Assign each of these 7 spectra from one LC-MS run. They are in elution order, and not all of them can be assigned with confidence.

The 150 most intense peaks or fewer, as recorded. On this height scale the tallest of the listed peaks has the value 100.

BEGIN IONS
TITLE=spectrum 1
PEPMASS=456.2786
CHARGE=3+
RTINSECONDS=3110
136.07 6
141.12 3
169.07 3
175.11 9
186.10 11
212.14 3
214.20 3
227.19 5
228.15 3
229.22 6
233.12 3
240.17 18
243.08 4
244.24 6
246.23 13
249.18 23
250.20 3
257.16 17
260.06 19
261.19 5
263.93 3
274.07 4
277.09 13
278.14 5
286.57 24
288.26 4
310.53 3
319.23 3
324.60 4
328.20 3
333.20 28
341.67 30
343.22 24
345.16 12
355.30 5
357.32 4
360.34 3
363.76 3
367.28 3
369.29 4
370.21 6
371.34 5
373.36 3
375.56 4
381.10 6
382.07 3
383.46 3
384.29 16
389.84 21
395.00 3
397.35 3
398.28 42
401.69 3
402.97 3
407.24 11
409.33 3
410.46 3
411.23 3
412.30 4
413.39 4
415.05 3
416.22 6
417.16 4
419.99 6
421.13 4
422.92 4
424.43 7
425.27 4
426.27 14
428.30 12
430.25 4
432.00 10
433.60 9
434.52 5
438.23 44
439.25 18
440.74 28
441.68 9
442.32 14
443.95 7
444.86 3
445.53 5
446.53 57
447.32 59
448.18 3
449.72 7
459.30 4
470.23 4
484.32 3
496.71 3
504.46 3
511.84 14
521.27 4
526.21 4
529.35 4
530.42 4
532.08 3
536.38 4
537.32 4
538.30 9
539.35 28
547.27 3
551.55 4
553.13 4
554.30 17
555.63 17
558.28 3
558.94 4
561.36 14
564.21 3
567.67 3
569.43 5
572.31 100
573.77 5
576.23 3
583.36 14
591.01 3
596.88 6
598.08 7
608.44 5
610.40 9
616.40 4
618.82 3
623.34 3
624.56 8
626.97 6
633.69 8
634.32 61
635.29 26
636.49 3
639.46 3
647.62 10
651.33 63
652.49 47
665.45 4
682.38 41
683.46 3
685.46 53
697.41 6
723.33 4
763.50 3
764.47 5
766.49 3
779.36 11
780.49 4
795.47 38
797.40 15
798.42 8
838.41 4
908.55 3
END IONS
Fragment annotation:
ion	m/z
y5	572.31
y6	685.46
b7++	398.28
b6	682.38
b7	795.47
b6++	341.67
y6++	343.22
b2-NH3	240.17
b5	554.30
b2	257.16
b9++	511.84
b10++	561.36
y2	246.23
y3	345.16
y7++	407.24
y1	175.11
y4	459.30
b6 M+1	683.46
b8	908.55
Shortlist:
  (+57.02)-AKPSLQIINVAR: toss-up, 50%
  AK(+57.02)PSLQIINVAR: long shot, 20%
Localization is not certain.
Precursor neutral mass: 1365.814 Da

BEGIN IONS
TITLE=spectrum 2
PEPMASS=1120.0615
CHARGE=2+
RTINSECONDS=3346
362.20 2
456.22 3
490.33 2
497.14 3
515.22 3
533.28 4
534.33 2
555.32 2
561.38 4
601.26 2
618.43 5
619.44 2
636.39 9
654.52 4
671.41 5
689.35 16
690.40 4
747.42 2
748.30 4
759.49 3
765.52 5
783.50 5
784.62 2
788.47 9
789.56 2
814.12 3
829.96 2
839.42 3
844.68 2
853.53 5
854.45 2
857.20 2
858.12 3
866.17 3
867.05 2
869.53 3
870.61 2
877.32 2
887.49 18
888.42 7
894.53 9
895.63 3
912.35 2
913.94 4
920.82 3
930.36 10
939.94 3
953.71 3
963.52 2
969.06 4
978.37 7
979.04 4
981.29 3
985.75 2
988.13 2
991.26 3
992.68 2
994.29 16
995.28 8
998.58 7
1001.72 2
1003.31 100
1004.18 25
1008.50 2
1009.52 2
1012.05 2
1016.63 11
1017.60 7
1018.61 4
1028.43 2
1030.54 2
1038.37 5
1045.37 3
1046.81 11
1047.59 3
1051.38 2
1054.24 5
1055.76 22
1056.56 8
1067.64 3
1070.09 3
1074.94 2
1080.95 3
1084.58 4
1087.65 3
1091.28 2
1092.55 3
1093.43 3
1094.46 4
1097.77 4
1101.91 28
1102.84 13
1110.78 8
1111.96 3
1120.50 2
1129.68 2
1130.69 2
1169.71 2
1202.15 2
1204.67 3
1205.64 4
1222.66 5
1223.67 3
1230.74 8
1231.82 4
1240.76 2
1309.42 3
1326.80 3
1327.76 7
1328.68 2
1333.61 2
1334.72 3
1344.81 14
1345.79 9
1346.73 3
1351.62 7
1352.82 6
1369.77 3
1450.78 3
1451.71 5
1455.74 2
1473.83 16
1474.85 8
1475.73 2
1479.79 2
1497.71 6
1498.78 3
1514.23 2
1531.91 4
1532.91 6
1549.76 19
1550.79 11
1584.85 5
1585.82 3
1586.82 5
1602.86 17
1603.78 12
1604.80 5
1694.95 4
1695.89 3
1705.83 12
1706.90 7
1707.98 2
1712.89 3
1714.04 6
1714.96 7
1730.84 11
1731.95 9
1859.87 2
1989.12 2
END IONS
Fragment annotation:
ion	m/z
b17++ or y17++	1003.31
b13	1549.76
y8	887.49
y14	1602.86
y6	689.35
y13	1473.83
y12	1344.81
b14	1705.83
y14 M+1	1603.78
y9	1016.63
y15	1730.84
b18++	1046.81
b13 M+1	1550.79
y16++	930.36
y7	788.47
b7	894.53
b5	636.39
y15 M+1	1731.95
y12 M+1	1345.79
y13 M+1	1474.85
prec-H2O++	1110.78
y11	1230.74
y8 M+1	888.42
y12-NH3	1327.76
y9-H2O	998.58
b11	1351.62
b14 M+1	1706.90
y9 M+1	1017.60
b5-H2O	618.43
y6-H2O	671.41
y14-H2O	1584.85
b10	1222.66
b6	765.52
b13-H2O	1531.91
y5	533.28
b6-NH3	748.30
y11 M+1	1231.82
y6 M+1	690.40
b10-NH3	1205.64
b10-H2O	1204.67
b7 M+1	895.63
b10 M+1	1223.67
y15-H2O	1712.89
b11-NH3	1334.72
y12-H2O	1326.80
b9-NH3	1092.55
b12	1450.78
y8-H2O	869.53
b11-H2O	1333.61
y12-NH3 M+1	1328.68
y7 M+1	789.56
y17-NH3	1989.12
b8	1008.50
b6-H2O	747.42
b4-H2O	490.33
b3-H2O	362.20
Shortlist:
  MTFKQEENTIEVVRPSDSK with an M+1 precursor: near certain, 98%
Mods: none | Precursor neutral mass: 2238.108 Da (M+1 peak)

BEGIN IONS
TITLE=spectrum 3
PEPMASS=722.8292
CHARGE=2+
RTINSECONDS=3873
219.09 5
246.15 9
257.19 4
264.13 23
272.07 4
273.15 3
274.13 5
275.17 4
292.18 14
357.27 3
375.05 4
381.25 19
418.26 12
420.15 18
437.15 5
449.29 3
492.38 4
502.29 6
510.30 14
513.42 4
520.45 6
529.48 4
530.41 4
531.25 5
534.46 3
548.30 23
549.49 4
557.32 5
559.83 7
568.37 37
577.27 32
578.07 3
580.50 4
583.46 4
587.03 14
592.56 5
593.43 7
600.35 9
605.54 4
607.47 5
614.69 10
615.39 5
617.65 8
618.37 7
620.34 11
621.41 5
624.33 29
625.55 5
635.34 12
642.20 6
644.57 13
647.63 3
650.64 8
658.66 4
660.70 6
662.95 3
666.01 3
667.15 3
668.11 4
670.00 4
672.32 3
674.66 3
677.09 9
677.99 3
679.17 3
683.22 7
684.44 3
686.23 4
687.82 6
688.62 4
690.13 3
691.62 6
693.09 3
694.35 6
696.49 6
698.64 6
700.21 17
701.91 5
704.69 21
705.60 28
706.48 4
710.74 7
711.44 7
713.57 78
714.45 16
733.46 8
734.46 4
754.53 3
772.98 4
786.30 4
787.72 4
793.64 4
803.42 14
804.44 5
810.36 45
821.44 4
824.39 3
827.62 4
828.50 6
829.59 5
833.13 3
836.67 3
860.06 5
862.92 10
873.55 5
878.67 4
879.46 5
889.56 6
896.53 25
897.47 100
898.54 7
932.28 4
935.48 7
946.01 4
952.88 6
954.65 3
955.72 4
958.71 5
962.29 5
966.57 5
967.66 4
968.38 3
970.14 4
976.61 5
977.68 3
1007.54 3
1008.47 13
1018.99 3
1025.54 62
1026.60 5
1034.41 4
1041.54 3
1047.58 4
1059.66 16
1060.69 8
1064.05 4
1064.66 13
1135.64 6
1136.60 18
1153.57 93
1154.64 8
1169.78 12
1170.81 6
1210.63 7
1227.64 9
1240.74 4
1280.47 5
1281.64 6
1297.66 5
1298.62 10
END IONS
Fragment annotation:
ion	m/z
y7	897.47
y9	1153.57
prec-H2O++	713.57
y8	1025.54
y6	810.36
y9-H2O++	568.37
y9++	577.27
y5	624.33
b4	548.30
a2	264.13
y3	381.25
y9-NH3	1136.60
b3	420.15
b6-H2O	803.42
b2	292.18
y4	510.30
y8-NH3	1008.47
b5	635.34
b10	1298.62
b9	1227.64
y9 M+1	1154.64
b7	935.48
y7 M+1	898.54
b2-H2O	274.13
y7-H2O	879.46
y8 M+1	1026.60
b4-NH3	531.25
b4 M+1	549.49
b6	821.44
y8-H2O	1007.54
Shortlist:
  (+57.02)-SFQQSWNEYAK: likely, 65%
Precursor neutral mass: 1443.644 Da

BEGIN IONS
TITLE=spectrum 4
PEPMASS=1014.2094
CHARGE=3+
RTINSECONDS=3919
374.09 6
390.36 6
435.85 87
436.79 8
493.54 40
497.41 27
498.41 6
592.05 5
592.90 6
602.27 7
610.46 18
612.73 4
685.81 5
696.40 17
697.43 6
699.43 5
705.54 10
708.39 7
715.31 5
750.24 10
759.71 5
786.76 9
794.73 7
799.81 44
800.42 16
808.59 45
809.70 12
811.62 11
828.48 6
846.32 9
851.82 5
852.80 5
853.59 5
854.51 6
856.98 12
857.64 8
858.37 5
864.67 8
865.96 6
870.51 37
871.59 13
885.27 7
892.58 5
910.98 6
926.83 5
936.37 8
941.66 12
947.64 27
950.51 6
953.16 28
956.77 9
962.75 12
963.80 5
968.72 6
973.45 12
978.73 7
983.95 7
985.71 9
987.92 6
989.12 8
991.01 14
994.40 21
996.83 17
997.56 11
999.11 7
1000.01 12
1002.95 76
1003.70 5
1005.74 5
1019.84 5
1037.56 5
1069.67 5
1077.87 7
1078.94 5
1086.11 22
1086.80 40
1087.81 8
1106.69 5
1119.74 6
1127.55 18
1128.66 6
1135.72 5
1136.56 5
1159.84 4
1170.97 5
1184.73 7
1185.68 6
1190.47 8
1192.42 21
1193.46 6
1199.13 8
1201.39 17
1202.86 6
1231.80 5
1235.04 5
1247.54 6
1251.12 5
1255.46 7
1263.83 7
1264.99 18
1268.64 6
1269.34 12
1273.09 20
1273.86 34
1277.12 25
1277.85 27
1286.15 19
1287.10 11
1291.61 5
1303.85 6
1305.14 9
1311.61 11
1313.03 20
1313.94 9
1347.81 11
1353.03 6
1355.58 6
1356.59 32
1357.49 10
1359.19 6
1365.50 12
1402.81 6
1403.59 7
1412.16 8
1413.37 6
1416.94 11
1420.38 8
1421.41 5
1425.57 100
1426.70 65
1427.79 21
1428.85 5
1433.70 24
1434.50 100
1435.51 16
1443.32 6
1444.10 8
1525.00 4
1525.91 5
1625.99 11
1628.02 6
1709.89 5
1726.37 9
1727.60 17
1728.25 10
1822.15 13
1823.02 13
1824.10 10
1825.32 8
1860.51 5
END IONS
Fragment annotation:
ion	m/z
y7++	435.85
y14++	808.59
y19++	1086.80
y8++	493.54
y7	870.51
y26+++	953.16
y4	497.41
b27++	1433.70
b21++	1086.11
b24++	1273.09
y23++	1286.15
y10++	610.46
b18	1822.15
b18 M+1	1823.02
y7 M+1	871.59
b16	1625.99
y8	985.71
y4 M+1	498.41
y15++	865.96
b15 M+1	1525.91
b15	1525.00
Shortlist:
  ALQSAGLEVTAIRDVTPVPHN(+0.98)GC(+57.02)RPPKR: very likely, 90%
Mods: deamidation on N21 and carbamidomethylation on C23 | Precursor neutral mass: 3039.606 Da

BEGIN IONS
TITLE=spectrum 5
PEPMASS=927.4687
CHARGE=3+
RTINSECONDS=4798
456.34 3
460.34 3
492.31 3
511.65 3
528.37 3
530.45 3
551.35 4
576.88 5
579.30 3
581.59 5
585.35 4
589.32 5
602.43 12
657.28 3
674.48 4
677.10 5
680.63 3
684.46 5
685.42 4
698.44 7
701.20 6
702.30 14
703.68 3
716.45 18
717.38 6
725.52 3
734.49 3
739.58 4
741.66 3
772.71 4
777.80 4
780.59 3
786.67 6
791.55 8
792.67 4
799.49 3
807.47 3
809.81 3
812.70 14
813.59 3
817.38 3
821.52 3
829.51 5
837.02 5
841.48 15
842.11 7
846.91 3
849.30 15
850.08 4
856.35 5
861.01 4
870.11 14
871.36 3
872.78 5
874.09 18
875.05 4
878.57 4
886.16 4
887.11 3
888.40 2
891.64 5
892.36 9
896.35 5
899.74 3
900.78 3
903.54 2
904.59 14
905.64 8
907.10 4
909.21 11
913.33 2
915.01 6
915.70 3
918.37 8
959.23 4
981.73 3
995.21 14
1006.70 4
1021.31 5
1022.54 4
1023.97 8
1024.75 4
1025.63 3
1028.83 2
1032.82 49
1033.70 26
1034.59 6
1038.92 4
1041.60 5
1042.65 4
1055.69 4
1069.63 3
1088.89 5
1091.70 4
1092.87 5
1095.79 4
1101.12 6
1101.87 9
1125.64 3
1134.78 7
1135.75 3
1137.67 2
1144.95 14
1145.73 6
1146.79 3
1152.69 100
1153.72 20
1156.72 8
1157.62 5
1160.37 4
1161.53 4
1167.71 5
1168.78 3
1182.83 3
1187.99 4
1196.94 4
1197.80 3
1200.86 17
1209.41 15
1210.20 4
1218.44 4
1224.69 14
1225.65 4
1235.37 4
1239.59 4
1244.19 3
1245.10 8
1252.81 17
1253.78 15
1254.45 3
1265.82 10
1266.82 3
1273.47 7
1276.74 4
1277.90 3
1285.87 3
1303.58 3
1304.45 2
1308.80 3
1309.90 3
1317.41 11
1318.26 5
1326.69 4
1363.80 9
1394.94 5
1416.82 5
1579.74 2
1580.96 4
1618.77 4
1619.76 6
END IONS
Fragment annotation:
ion	m/z
y18++	1032.82
b6	716.45
b15++	874.09
y21++	1209.41
y22+++	849.30
y8	904.59
y15++	870.11
b17++	995.21
y14++	812.70
y20++	1144.95
b23++	1317.41
y12	1363.80
b10	1156.72
y7	791.55
y8 M+1	905.64
b6 M+1	717.38
b14 M+1	1619.76
b9	1041.60
b10 M+1	1157.62
b12	1416.82
b14	1618.77
y11	1276.74
y7 M+1	792.67
b9 M+1	1042.65
y11 M+1	1277.90
b11	1303.58
b4	492.31
b11 M+1	1304.45
Shortlist:
  SFKESHPLDDFISDKELSNTTIQK with an M+1 precursor: near certain, 99%
Mods: none | Precursor neutral mass: 2779.384 Da (M+1 peak)

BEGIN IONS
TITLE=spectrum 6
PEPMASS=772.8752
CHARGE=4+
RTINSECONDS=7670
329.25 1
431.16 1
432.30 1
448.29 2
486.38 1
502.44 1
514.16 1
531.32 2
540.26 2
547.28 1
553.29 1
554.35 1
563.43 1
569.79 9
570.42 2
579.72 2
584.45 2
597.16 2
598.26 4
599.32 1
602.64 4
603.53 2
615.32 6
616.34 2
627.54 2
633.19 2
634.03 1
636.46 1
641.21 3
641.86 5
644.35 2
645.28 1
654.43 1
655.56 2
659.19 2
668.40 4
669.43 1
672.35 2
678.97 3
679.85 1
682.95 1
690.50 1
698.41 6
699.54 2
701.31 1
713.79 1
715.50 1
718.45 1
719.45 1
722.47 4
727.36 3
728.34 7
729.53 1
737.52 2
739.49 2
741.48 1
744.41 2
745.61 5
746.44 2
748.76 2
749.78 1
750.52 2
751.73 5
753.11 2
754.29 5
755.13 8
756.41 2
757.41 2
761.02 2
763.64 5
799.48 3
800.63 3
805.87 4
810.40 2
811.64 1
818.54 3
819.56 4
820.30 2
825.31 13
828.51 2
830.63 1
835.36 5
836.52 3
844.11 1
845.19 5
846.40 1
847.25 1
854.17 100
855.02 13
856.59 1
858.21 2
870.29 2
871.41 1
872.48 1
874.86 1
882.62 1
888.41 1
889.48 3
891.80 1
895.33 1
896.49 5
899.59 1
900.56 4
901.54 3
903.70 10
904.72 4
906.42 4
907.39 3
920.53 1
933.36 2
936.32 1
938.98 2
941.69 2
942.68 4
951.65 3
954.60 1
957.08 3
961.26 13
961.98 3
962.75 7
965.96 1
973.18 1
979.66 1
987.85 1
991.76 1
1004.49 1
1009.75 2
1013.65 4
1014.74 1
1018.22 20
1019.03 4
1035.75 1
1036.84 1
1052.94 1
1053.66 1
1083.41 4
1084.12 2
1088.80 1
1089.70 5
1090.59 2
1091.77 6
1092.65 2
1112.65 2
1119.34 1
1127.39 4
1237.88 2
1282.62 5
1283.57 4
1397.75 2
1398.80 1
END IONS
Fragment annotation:
ion	m/z
y14++	854.17
y17++	1018.22
y16++	961.26
y21+++	825.31
y15++ or b17++	903.70
y14+++	569.79
b6	615.32
b8	835.36
b9	906.42
b6-NH3	598.26
b9 M+1	907.39
b8 M+1	836.52
b7	672.35
b6 M+1	616.34
y4	540.26
b6-NH3 M+1	599.32
Shortlist:
  TTAQNVGYAFNDVPTLIHSWMNSDIHR with an M+1 precursor: likely, 75%
  TTAQNVGYAFN(+0.98)DVPTLIHSWMNSDIHR: long shot, 10%
  TTAQNVGYAFNDVPTLIHSWMN(+0.98)SDIHR: long shot, 10%
The extra dalton could be deamidation or an isotope peak.
Precursor neutral mass: 3087.472 Da (M+1 peak)

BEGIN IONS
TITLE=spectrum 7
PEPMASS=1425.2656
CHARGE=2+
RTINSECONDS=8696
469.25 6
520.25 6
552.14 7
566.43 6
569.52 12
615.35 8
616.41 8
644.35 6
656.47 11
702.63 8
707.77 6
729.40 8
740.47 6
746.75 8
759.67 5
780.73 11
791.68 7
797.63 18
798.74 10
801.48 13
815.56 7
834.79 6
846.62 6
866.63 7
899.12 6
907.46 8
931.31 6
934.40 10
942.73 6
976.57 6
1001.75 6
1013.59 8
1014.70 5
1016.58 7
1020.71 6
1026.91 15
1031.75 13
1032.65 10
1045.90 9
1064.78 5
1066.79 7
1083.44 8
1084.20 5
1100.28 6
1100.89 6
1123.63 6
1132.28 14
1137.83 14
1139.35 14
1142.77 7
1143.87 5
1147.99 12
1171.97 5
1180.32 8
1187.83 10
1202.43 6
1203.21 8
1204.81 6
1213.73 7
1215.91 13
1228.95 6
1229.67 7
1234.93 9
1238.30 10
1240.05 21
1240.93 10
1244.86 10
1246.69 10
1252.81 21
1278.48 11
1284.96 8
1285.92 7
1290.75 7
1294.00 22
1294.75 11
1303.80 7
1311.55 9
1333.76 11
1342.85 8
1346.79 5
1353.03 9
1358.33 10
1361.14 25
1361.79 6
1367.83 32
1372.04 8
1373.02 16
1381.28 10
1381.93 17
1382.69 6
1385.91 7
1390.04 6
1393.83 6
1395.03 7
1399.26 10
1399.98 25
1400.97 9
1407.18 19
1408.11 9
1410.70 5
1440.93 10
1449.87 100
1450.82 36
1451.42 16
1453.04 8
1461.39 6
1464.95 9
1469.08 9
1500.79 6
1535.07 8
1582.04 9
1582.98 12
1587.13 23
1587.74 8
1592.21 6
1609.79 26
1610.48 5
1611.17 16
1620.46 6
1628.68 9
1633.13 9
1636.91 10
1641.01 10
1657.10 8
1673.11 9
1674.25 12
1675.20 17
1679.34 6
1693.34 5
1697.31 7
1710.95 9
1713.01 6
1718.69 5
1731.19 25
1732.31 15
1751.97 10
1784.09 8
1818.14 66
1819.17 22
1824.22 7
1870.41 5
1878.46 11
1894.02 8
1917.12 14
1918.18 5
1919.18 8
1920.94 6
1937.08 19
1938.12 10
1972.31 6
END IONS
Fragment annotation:
ion	m/z
y13	1449.87
y17	1818.14
y13 M+1	1450.82
b16	1609.79
y16	1731.19
y14	1587.13
y17 M+1	1819.17
y11	1240.05
b19	1937.08
y7	797.63
y16 M+1	1732.31
y18	1917.12
b10	1031.75
y5	569.52
y15	1674.25
b10 M+1	1032.65
y11 M+1	1240.93
y7 M+1	798.74
b19 M+1	1938.12
y12	1353.03
b17	1710.95
b6-H2O	615.35
y15-NH3	1657.10
b10-H2O	1013.59
b19-H2O	1919.18
b18	1824.22
b8-H2O	815.56
y16-H2O	1713.01
y18 M+1	1918.18
b10-H2O M+1	1014.70
Shortlist:
  DLESMGISVVSGSHPLTLLDNNPIIVK with an M+1 precursor: toss-up, 50%
  DLESMGISVVSGSHPLTLLDNN(+0.98)PIIVK: long shot, 30%
  DLESMGISVVSGSHPLTLLDN(+0.98)NPIIVK: long shot, 15%
The extra dalton could be deamidation or an isotope peak.
Precursor neutral mass: 2848.517 Da (M+1 peak)

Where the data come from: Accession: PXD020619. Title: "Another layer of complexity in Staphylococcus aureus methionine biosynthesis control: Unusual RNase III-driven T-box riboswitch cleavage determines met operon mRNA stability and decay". Sample species: Staphylococcus aureus subsp. aureus str. Newman. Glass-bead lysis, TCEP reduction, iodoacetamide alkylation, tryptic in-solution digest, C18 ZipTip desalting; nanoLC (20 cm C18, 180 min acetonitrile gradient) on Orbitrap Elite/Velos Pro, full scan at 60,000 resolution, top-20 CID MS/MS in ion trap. Experimental condition: strain: Newman; material: cells; medium: chemically defined medium without methionine; treatment: methionine addition after methionine deprivation; dose: 10 mM methionine; time: 240 min after methionine addition; method: Orbitrap Elite, label-free. The sample was digested using trypsin. Note that fragmentation was by CID. Fragment m/z values are accurate only to about 0.5.